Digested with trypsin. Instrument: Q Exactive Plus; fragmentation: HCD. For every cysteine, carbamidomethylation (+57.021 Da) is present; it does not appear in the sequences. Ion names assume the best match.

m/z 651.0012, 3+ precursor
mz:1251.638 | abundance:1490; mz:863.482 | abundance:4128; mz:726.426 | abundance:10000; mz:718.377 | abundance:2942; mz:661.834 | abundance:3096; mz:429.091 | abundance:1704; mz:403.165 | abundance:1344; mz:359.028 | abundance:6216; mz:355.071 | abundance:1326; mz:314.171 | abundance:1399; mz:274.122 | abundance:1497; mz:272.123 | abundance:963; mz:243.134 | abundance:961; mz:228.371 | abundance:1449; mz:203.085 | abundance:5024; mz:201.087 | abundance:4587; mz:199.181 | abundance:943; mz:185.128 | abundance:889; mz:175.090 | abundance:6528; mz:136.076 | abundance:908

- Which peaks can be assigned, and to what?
  175.090 [a2], 185.128 [int(IA)], 201.087 [int(AE)], 203.085 [b2], 243.134 [int(EI)], 274.122 [b3], 314.171 [int(AEI)], 403.165 [b4], 661.834 [y11(2+)], 718.377 [y12(2+)], 726.426 [y6], 863.482 [y7]

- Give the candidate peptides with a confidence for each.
  AMAEIIACDIHPLNNLR [99%]

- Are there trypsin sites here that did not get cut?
  Zero.